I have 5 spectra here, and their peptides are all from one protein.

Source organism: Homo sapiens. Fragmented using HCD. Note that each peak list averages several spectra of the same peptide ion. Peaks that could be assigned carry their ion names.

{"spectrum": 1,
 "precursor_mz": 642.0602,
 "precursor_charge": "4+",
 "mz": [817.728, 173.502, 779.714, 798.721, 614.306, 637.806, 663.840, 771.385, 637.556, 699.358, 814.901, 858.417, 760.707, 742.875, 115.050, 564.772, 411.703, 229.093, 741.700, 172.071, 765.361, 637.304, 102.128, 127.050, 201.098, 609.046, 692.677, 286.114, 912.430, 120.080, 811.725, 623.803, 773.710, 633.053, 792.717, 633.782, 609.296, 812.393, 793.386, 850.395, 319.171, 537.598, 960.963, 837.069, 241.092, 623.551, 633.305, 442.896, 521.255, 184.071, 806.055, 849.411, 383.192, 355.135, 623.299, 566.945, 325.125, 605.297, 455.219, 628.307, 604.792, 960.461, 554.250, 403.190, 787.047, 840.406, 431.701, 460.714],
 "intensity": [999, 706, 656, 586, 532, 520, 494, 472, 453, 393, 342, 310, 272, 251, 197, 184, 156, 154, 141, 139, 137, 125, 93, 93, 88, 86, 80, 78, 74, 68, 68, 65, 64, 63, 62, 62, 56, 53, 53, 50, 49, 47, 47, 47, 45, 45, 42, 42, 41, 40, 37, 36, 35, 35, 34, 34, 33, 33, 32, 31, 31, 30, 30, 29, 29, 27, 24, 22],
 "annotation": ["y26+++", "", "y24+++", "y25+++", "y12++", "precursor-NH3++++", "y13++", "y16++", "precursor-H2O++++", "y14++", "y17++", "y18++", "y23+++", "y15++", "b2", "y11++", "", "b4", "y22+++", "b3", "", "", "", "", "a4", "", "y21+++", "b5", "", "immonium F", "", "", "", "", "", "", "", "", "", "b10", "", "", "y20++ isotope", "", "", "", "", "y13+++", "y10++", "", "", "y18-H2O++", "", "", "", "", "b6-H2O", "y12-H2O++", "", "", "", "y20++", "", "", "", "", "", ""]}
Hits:
1) GGGGGGFRGFSSGSAVVSGGSRRSTSSF [high]

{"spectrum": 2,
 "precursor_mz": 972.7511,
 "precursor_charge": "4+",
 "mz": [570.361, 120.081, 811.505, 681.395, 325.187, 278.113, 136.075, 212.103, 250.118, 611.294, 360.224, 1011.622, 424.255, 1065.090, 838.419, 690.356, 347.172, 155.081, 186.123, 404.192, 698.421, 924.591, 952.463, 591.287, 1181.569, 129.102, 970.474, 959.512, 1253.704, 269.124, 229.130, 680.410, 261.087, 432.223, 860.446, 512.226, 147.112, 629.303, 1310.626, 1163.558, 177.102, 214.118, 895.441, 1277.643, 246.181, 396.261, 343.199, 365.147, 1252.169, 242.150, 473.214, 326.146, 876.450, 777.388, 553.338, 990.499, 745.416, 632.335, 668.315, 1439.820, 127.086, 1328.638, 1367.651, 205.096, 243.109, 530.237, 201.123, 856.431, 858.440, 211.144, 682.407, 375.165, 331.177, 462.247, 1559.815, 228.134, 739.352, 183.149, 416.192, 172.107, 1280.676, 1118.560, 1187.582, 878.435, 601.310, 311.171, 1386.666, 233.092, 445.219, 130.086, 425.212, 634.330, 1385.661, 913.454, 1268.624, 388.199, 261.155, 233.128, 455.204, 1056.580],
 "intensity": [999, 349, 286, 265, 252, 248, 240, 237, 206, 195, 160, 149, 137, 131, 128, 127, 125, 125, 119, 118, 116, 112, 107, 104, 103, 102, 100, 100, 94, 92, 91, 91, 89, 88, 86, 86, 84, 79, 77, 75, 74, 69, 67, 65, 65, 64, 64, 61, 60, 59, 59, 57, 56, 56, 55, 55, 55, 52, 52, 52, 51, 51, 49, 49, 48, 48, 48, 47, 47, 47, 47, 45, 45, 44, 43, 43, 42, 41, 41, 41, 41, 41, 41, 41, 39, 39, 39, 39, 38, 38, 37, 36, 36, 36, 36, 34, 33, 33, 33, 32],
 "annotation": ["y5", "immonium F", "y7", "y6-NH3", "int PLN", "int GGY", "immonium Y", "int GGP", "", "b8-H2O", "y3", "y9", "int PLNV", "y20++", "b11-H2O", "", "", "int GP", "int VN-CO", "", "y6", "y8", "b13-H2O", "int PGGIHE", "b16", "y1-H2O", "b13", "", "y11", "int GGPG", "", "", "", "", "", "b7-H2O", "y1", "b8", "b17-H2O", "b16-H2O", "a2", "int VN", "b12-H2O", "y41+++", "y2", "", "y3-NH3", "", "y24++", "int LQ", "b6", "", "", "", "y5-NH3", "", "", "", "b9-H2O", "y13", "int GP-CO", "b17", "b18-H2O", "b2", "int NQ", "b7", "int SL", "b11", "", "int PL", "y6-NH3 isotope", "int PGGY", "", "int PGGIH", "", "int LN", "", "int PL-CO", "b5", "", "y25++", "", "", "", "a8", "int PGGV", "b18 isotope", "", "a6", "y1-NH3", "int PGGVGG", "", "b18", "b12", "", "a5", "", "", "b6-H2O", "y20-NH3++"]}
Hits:
1) GFGGPGGVGGLGGPGGFGPGGYPGGIHEVSVNQSLLQPLNVK [high]

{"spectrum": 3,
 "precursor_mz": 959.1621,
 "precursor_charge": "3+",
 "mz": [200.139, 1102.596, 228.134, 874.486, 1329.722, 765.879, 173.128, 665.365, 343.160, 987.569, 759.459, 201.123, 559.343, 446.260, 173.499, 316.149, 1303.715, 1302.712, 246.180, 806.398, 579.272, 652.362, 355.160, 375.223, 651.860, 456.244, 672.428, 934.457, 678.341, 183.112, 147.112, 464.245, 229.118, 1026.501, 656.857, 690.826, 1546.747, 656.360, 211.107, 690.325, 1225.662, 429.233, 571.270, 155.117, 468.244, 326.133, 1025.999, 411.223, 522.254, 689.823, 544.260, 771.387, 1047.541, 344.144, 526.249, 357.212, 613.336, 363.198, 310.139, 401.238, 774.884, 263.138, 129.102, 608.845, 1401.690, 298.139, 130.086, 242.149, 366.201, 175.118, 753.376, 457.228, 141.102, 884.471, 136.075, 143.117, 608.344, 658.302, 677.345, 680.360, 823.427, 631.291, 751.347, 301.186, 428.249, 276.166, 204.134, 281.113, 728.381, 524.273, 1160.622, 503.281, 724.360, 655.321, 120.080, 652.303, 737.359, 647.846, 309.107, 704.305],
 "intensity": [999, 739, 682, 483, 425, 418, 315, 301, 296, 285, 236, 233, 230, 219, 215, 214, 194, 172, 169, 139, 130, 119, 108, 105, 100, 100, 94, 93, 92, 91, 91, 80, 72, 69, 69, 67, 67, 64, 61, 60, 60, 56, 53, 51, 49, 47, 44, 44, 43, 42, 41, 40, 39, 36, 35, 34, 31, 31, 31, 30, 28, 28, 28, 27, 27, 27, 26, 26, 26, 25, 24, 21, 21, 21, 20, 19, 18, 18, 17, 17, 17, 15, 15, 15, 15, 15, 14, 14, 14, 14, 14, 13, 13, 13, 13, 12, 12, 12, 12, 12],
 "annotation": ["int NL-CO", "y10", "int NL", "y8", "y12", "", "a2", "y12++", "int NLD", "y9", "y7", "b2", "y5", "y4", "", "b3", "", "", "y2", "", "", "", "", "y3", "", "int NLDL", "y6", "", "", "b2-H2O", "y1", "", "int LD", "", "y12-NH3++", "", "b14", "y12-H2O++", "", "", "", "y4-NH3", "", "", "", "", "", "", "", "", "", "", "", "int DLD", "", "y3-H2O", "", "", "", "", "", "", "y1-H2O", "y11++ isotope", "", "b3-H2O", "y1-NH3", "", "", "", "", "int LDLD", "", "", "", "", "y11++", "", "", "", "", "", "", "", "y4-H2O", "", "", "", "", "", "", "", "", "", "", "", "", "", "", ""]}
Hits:
1) VTDTNVILSMDNSRNLDLDSIIAEVK [high]

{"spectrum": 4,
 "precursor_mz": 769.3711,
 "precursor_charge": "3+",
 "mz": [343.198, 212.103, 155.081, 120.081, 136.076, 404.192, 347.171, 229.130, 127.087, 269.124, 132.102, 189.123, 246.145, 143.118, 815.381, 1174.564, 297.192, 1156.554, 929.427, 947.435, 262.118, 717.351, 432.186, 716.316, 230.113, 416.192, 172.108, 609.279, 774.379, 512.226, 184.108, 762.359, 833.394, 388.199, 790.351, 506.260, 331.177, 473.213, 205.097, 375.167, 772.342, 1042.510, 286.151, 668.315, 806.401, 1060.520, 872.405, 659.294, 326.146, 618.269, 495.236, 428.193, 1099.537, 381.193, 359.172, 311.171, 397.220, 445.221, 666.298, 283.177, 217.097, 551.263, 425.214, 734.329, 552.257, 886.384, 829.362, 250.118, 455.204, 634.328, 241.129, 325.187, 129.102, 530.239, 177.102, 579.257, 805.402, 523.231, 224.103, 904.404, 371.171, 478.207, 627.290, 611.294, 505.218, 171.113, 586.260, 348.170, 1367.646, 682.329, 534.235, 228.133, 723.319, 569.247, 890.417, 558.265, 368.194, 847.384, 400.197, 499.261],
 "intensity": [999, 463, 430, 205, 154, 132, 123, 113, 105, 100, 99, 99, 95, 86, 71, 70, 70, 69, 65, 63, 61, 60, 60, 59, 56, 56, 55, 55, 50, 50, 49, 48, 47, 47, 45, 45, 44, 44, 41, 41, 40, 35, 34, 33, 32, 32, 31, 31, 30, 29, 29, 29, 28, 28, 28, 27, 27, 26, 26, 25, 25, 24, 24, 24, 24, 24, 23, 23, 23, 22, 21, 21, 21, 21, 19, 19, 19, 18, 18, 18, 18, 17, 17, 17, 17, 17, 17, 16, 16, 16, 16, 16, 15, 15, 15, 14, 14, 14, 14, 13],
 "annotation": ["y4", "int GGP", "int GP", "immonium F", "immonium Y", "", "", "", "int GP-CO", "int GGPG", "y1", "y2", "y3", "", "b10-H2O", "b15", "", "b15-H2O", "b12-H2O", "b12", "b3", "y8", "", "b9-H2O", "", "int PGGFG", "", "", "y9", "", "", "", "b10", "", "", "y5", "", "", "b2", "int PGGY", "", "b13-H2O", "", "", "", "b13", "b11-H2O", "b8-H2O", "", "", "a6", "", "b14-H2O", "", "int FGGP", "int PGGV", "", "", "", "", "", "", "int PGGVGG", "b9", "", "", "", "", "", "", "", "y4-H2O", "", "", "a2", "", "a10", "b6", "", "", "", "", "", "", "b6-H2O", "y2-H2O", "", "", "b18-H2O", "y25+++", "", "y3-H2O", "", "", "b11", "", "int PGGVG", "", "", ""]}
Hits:
1) FGGFGGPGGVGGLGGPGGFGPGGYPGGI [high]

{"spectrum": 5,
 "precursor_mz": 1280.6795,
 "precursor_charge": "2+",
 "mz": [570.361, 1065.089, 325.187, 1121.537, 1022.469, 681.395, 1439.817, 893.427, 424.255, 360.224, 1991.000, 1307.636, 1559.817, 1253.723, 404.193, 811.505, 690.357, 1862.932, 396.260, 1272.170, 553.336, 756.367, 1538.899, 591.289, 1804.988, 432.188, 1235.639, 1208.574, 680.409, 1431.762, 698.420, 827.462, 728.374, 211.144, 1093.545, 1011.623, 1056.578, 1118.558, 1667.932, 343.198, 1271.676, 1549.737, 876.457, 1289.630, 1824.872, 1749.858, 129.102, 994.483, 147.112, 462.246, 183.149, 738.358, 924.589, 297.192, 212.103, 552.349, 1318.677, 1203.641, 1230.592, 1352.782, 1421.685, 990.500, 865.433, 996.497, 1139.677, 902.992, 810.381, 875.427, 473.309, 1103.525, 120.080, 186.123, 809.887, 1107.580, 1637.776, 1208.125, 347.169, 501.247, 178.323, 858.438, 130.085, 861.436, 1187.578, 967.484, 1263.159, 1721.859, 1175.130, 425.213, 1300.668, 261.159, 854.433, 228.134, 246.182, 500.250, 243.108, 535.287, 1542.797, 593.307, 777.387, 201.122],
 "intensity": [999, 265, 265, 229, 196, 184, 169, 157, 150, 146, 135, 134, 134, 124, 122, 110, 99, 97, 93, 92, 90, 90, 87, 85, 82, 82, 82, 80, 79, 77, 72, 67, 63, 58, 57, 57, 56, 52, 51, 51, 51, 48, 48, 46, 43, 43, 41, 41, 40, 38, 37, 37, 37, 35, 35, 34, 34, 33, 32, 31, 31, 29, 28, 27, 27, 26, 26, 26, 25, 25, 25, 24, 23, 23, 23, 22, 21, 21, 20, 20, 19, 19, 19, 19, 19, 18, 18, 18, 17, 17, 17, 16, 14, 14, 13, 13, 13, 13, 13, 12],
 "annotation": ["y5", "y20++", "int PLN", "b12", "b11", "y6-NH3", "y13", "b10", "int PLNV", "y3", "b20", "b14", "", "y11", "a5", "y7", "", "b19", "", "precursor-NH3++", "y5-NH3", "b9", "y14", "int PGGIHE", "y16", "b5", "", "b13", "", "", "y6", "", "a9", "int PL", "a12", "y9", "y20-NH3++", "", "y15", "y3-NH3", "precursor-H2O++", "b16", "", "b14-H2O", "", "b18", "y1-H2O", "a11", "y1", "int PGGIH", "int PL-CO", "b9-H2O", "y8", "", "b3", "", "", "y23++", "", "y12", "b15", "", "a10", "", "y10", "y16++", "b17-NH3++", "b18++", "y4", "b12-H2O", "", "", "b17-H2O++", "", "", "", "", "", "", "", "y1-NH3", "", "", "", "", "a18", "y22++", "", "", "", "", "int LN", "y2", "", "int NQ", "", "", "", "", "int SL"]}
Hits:
1) GPGGYPGGIHEVSVNQSLLQPLNVK [high]

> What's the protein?
Keratin, type II cytoskeletal 2 epidermal (KRT2, P35908).

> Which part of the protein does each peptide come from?
GGGGGGFRGFSSGSAVVSGGSRRSTSSF (13-40), FGGFGGPGGVGGLGGPGGFGPGGYPGGI (123-150), GFGGPGGVGGLGGPGGFGPGGYPGGIHEVSVNQSLLQPLNVK (125-166), GPGGYPGGIHEVSVNQSLLQPLNVK (142-166), VTDTNVILSMDNSRNLDLDSIIAEVK (328-353).

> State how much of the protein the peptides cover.
covered=98; length=639 residues; coverage=15%